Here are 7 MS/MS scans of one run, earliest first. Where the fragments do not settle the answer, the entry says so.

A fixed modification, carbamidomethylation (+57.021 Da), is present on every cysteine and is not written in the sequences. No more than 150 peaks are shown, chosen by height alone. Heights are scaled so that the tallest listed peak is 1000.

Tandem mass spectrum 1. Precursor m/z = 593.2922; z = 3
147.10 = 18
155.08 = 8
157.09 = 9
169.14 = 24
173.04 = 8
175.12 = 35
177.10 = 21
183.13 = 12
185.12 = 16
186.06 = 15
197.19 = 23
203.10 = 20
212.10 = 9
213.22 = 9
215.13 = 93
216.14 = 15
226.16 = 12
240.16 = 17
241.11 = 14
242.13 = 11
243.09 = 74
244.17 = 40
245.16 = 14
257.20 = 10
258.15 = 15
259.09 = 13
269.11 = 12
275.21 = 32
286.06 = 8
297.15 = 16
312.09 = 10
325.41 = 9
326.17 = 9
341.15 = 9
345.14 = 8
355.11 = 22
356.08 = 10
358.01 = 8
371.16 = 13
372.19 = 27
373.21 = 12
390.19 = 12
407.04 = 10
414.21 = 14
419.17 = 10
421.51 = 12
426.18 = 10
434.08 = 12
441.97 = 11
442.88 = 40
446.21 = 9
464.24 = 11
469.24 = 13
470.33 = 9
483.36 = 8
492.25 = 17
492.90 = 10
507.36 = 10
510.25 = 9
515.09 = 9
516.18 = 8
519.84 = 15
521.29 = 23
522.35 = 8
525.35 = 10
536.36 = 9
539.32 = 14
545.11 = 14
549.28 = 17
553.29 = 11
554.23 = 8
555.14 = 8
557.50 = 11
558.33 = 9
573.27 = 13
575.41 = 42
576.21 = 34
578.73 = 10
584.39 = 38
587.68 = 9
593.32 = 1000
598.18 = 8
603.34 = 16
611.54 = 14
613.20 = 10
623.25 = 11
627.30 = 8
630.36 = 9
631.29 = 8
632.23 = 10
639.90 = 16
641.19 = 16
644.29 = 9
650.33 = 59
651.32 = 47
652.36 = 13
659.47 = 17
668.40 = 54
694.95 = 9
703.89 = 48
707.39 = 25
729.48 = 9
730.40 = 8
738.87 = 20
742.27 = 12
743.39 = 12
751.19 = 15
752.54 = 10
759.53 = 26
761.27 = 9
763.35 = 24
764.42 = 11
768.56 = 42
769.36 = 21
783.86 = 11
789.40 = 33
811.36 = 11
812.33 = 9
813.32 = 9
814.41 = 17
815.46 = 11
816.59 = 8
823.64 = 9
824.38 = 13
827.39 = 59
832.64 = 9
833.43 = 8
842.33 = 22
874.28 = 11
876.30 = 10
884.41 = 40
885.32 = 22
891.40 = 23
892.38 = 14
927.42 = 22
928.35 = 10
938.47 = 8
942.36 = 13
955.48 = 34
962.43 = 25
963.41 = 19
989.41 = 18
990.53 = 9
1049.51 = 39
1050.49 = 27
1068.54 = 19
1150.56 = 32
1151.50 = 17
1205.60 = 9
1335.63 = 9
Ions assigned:
147.10 y1
275.21 y2
390.19 y3
521.29 y4
650.33 y5
763.35 y6
891.40 y7
962.43 y8
1049.51 y9
525.35 y9²⁺
1150.56 y10
611.54 y11²⁺
639.90 y12²⁺
1335.63 y13
668.40 y13²⁺
703.89 y14²⁺
768.56 y15²⁺
243.09 b2
372.19 b3
752.54 b15²⁺
257.20 y2-H2O
258.15 y2-NH3
215.13 a2
522.35 y4 M+1
764.42 y6 M+1
892.38 y7 M+1
963.41 y8 M+1
1050.49 y9 M+1
1151.50 y10 M+1
Top candidate: LEEAGGATSAQIEMN[+0.9840]KK
Est. probability: 99%
Bonds covered: 15 of 16
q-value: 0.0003

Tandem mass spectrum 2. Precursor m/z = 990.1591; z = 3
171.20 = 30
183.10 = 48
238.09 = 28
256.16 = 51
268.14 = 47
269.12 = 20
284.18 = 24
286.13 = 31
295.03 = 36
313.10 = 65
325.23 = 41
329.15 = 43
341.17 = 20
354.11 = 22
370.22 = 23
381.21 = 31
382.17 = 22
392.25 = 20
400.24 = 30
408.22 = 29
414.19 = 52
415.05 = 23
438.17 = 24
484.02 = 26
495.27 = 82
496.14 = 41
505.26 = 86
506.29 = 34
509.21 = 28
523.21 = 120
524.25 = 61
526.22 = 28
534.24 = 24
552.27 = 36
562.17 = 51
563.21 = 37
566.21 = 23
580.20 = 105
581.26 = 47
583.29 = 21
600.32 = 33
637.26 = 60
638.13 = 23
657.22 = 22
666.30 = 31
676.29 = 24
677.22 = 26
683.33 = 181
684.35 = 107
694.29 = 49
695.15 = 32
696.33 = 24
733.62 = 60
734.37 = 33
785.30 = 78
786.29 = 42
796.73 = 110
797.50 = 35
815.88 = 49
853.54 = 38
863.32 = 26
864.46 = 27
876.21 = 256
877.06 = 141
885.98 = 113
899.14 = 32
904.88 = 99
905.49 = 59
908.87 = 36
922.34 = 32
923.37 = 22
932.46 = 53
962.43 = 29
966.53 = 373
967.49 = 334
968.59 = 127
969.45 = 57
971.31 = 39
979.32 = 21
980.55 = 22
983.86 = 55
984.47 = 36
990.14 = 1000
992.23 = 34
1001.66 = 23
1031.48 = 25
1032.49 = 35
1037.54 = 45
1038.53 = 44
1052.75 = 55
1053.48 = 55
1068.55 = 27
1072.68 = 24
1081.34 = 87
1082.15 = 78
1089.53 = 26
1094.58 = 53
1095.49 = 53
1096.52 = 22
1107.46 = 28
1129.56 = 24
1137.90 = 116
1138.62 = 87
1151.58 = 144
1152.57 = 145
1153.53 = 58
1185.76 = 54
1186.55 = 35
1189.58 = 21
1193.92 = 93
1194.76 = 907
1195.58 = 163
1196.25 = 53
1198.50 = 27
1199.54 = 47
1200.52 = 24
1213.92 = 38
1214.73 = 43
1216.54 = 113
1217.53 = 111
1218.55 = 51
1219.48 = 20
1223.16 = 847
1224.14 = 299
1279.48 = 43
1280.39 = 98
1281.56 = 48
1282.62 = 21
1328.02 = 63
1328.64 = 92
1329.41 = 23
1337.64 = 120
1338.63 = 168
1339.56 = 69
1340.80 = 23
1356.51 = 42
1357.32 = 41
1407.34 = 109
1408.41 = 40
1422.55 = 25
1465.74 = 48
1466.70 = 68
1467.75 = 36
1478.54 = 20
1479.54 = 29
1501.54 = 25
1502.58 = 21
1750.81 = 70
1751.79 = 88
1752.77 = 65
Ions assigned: none
Top candidate: none found

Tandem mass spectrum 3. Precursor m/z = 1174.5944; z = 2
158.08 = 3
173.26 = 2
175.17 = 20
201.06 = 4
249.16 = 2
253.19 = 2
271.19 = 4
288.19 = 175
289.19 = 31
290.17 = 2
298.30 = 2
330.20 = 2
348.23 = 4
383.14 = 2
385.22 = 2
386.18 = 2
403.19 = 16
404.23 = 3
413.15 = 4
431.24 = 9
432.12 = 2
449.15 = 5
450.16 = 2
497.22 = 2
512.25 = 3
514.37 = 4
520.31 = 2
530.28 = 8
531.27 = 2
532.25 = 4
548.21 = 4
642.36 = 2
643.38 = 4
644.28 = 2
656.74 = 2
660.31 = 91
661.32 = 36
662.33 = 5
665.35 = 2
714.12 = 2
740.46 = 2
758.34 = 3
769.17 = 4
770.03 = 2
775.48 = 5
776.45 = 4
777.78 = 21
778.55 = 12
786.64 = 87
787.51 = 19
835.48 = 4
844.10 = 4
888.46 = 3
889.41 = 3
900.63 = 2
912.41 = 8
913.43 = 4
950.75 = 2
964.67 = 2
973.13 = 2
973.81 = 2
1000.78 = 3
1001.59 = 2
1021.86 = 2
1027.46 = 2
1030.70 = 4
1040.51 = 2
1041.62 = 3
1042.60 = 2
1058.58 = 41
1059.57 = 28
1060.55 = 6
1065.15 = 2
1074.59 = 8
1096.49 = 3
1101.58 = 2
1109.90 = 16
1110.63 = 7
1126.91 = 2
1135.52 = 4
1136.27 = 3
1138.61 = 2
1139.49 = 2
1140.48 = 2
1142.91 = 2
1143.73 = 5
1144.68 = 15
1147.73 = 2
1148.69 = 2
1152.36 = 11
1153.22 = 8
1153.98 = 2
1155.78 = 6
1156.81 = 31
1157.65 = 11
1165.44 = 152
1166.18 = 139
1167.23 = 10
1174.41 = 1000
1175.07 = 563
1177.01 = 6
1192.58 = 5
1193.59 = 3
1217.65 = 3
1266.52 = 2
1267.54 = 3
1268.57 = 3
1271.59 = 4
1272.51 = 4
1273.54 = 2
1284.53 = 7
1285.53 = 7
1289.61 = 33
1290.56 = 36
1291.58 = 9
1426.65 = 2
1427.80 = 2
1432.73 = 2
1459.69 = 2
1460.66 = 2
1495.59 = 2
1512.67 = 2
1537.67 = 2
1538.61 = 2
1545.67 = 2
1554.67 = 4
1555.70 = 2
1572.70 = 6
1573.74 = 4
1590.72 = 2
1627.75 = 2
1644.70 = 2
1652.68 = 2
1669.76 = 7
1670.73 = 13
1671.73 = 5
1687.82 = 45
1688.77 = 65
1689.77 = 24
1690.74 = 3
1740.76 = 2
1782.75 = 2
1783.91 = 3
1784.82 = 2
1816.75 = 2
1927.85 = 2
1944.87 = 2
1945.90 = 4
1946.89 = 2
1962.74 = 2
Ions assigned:
175.17 y1
288.19 y2
403.19 y3
532.25 y4
660.31 y5
775.48 y6
1058.58 y9
1572.70 y13
786.64 y13²⁺
1687.82 y14
1074.59 y18²⁺
1109.90 y19²⁺
201.06 b2
348.23 b3
449.15 b4
548.21 b5
661.32 b6
1290.56 b11
1573.74 b14
1688.77 b15
1945.90 b17
271.19 y2-NH3
514.37 y4-H2O
1554.67 y13-H2O
777.78 y13-H2O²⁺
1669.76 y14-H2O
835.48 y14-H2O²⁺
431.24 b4-H2O
530.28 b5-H2O
1165.44 p-H2O²⁺
404.23 y3 M+1
432.12 b4-H2O M+1
450.16 b4 M+1
531.27 b5-H2O M+1
662.33 b6 M+1
1059.57 y9 M+1
1291.58 b11 M+1
1689.77 b15 M+1
1946.89 b17 M+1
Top candidate: EAFTVIDQ[+0.9840]NRDGIIDKEDLR
Est. probability: 50%
Lower-ranked matches: EAFTVIDQN[+0.9840]RDGIIDKEDLR (30%)

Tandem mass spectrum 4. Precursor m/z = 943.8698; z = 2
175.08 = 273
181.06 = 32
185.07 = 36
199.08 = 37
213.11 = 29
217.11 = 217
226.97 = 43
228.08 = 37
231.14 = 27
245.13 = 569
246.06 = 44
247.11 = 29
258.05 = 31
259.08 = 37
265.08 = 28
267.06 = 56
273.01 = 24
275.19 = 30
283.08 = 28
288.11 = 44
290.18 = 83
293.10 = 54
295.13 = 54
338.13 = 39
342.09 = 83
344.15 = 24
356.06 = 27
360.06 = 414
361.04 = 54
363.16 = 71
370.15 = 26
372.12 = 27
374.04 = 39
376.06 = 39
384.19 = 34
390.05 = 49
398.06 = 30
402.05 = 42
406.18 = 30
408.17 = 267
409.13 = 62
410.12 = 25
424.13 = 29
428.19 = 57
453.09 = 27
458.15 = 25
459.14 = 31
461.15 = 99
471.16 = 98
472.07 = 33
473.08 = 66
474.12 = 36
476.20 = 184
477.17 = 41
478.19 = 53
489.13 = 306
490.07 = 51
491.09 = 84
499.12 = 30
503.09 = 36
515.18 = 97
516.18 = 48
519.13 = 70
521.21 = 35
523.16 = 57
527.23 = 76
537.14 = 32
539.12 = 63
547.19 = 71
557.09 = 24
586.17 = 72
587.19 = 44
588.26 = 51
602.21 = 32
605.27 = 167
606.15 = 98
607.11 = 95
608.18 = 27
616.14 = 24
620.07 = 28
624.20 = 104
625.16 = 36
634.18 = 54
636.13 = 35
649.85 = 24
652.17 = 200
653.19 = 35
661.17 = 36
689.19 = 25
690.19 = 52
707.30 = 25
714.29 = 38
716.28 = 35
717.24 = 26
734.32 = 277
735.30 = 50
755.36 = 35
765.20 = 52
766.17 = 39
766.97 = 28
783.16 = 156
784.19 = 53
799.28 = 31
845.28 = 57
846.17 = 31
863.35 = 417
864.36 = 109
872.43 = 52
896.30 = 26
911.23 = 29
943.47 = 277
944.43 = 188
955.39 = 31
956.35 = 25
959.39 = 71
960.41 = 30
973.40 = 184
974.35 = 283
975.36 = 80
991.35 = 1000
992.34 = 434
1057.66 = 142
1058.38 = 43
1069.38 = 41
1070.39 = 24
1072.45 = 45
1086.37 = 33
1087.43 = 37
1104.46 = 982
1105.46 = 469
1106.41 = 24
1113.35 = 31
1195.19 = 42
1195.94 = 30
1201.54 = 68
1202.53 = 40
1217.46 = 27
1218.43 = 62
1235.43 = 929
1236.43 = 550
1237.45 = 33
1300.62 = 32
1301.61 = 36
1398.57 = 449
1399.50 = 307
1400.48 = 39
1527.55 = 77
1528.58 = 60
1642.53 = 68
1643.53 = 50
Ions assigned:
175.08 y1
290.18 y2
476.20 y3
605.27 y4
734.32 y5
863.35 y6
991.35 y7
1104.46 y8
1235.43 y9
1398.57 y10
1527.55 y11
245.13 b2
360.06 b3
489.13 b4
652.17 b5
783.16 b6
896.30 b7
458.15 y3-H2O
459.14 y3-NH3
716.28 y5-H2O
845.28 y6-H2O
973.40 y7-H2O
974.35 y7-NH3
1087.43 y8-NH3
1217.46 y9-H2O
1218.43 y9-NH3
226.97 b2-H2O
342.09 b3-H2O
471.16 b4-H2O
634.18 b5-H2O
765.20 b6-H2O
217.11 a2
461.15 a4
624.20 a5
361.04 b3 M+1
472.07 b4-H2O M+1
477.17 y3 M+1
490.07 b4 M+1
653.19 b5 M+1
735.30 y5 M+1
784.19 b6 M+1
846.17 y6-H2O M+1
864.36 y6 M+1
975.36 y7-NH3 M+1
992.34 y7 M+1
1105.46 y8 M+1
1236.43 y9 M+1
1399.50 y10 M+1
1528.58 y11 M+1
Top candidate: DEDEYMIQEEEWDR
Est. probability: 99%
Bonds covered: 12 of 13
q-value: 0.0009

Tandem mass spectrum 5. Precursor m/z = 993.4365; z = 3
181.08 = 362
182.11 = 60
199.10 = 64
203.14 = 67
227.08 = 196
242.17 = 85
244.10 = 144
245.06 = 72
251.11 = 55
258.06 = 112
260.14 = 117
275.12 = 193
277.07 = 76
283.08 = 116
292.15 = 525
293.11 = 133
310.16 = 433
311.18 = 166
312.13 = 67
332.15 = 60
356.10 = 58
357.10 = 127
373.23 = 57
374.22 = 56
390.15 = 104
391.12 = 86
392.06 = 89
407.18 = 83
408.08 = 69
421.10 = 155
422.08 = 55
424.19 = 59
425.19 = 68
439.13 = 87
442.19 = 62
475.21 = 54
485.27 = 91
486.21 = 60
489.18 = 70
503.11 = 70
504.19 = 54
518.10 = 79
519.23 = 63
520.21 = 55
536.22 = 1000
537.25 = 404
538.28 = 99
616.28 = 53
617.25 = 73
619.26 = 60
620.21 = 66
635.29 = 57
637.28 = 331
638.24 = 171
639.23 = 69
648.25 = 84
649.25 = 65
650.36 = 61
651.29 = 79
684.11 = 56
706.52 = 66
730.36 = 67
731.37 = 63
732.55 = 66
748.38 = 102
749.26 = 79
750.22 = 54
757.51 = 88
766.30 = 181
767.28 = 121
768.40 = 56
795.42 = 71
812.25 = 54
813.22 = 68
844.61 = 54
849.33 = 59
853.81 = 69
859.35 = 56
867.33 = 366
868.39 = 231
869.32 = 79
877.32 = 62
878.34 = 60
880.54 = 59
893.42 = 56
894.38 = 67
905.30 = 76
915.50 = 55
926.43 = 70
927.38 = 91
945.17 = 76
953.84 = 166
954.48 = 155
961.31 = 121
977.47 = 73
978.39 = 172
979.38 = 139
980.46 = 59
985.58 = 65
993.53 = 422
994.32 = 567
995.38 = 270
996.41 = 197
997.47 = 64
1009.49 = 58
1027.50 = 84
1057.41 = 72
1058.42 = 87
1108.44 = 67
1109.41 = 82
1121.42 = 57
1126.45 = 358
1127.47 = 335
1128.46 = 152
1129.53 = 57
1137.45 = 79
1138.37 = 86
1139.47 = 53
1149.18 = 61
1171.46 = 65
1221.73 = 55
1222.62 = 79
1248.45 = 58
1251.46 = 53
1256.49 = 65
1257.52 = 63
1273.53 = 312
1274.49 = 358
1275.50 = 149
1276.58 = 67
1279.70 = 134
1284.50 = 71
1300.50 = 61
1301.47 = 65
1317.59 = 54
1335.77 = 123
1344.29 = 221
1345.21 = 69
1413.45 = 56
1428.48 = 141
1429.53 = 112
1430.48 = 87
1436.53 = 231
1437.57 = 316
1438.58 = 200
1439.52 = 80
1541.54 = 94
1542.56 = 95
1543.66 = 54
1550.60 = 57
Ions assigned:
310.16 y2
439.13 y3
536.22 y4
637.28 y5
766.30 y6
867.33 y7
1126.45 y9
1273.53 y10
1436.53 y11
961.31 y15²⁺
1279.70 y20²⁺
1344.29 y21²⁺
421.10 b3
812.25 b6
1058.42 b8
1301.47 b10
1171.46 b18²⁺
619.26 y5-H2O
620.21 y5-NH3
748.38 y6-H2O
849.33 y7-H2O
978.39 y8-NH3
1108.44 y9-H2O
1109.41 y9-NH3
1256.49 y10-NH3
275.12 b2-NH3
292.15 b2 or y2-H2O
927.38 b7 or b14²⁺
422.08 b3 M+1
537.25 y4 M+1
638.24 y5 M+1
868.39 y7 M+1
1257.52 y10-NH3 M+1
Top candidate: YQEDFEN[+0.9840]MKDQIYFMQTETPEYK
Est. probability: 20%
Lower-ranked matches: YQEDFENMKDQIYFMQ[+0.9840]TETPEYK (5%); YQ[+0.9840]EDFENMKDQIYFMQTETPEYK (5%)

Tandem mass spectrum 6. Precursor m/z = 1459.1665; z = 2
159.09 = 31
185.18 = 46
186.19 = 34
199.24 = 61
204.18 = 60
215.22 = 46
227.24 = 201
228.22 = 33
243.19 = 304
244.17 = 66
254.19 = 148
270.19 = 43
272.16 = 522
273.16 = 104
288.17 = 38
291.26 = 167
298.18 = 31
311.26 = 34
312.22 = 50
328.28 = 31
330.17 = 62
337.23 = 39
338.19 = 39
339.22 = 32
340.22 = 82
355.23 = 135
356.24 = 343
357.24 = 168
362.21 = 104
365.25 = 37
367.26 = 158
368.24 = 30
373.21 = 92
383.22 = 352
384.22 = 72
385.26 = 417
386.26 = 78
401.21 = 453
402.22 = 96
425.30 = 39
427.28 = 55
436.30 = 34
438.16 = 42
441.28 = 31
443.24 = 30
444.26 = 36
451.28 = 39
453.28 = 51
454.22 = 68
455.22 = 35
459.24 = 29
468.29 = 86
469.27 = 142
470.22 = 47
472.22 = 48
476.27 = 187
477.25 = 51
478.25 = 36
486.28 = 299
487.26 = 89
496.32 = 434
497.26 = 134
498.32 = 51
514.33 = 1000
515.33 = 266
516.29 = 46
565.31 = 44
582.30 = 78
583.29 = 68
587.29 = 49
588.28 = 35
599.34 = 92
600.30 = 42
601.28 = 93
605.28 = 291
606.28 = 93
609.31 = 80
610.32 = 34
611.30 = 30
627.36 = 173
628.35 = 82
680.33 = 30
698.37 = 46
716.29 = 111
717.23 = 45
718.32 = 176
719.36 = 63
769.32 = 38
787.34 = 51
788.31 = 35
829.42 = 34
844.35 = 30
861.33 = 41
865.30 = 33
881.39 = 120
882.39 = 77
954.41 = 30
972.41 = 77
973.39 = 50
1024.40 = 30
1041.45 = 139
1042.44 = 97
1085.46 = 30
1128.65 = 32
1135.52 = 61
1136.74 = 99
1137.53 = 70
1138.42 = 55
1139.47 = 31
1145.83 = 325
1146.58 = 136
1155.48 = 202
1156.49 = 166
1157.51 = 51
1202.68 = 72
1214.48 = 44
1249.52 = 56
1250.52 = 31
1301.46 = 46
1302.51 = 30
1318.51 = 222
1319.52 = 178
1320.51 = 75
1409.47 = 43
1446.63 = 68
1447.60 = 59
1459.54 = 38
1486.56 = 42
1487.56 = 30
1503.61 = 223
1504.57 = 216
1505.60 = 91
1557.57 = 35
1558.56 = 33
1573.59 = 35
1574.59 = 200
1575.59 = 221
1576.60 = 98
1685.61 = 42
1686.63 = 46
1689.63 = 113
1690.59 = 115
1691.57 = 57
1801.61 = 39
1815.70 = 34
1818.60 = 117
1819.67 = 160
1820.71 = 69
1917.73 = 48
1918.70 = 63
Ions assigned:
204.18 y2
291.26 y3
362.21 y4
476.27 y5
605.28 y6
718.32 y7
881.39 y8
1041.45 y9
1155.48 y10
1318.51 y11
1447.60 y12
1575.59 y14
1819.67 y16
1145.83 y21²⁺
159.09 b2
272.16 b3
385.26 b4
514.33 b5
627.36 b6
459.24 y5-NH3
587.29 y6-H2O
1024.40 y9-NH3
1486.56 y13-H2O
1557.57 y14-H2O
254.19 b3-H2O
367.26 b4-H2O
496.32 b5-H2O
609.31 b6-H2O
486.28 a5
599.34 a6
386.26 b4 M+1
477.25 y5 M+1
497.26 b5-H2O M+1
515.33 b5 M+1
606.28 y6 M+1
610.32 b6-H2O M+1
628.35 b6 M+1
719.36 y7 M+1
882.39 y8 M+1
1042.44 y9 M+1
1156.49 y10 M+1
1319.52 y11 M+1
1576.60 y14 M+1
1820.71 y16 M+1
Top candidate: SAILEIPSSTVEDAGQ[+0.9840]YNCYIENASGK
Est. probability: 65%
Lower-ranked matches: SAILEIPSSTVEDAGQYN[+0.9840]CYIENASGK (15%); SAILEIPSSTVEDAGQYNCYIENASGK with an M+1 precursor (5%)

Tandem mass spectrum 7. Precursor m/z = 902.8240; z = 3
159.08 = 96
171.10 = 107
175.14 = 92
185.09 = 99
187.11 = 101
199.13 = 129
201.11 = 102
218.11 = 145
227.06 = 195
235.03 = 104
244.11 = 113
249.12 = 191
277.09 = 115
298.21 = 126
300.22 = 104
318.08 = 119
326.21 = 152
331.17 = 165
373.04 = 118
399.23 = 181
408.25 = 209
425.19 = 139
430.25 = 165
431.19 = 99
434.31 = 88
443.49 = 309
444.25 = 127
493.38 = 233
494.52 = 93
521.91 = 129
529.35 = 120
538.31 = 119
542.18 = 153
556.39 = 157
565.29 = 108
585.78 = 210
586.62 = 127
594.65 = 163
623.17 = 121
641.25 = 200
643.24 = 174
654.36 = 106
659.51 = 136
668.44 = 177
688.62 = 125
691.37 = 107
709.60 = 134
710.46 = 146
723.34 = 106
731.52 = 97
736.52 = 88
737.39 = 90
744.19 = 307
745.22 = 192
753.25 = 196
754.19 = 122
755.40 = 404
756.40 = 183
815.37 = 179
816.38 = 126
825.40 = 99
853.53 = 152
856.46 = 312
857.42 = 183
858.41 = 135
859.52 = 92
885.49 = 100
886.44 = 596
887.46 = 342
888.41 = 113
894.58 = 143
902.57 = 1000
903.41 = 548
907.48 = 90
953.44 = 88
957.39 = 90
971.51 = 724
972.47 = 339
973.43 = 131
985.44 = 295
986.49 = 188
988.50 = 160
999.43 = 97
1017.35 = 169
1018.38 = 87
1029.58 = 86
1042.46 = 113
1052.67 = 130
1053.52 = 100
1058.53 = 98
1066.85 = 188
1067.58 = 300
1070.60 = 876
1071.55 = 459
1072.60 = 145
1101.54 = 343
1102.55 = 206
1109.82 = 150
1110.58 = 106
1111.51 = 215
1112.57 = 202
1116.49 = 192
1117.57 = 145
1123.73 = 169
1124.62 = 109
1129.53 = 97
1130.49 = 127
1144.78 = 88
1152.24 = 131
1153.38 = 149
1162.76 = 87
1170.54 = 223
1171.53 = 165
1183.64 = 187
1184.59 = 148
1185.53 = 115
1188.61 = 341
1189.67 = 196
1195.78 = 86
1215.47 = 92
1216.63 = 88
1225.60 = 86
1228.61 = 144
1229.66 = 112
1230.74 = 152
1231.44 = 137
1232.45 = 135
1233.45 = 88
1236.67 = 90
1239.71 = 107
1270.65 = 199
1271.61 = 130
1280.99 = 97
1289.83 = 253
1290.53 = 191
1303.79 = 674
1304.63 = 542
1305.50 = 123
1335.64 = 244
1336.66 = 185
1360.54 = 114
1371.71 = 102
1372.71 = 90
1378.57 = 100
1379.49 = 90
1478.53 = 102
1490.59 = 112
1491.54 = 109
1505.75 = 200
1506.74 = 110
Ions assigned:
218.11 y2
331.17 y3
430.25 y4
529.35 y5
755.40 y7
856.46 y8
971.51 y9
1070.60 y10
1183.64 y11
1270.65 y12
1371.71 y13
277.09 b2
691.37 b5
988.50 b8
1101.54 b9
1335.64 b11
668.44 b11²⁺
201.11 y2-NH3
737.39 y7-H2O
953.44 y9-H2O
1170.54 b10-H2O
249.12 a2
1188.61 b10 or b21²⁺
756.40 y7 M+1
857.42 y8 M+1
972.47 y9 M+1
1071.55 y10 M+1
1102.55 b9 M+1
1184.59 y11 M+1
1271.61 y12 M+1
1336.66 b11 M+1
1372.71 y13 M+1
Top candidate: LYR[+0.9840]TRPEALSFTSIVDTPEVVLAK
Est. probability: 60%
Lower-ranked matches: LYRTR[+0.9840]PEALSFTSIVDTPEVVLAK (30%)

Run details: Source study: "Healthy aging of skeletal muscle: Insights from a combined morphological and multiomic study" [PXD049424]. Origin (species): Homo sapiens. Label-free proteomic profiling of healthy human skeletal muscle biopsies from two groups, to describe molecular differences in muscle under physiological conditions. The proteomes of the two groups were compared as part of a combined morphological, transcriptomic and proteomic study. Proteins were cut into peptides with trypsin. Mass spectrometer Orbitrap Fusion Lumos, fragmentation HCD. Fragment masses are of low resolution, good to about 0.5 m/z.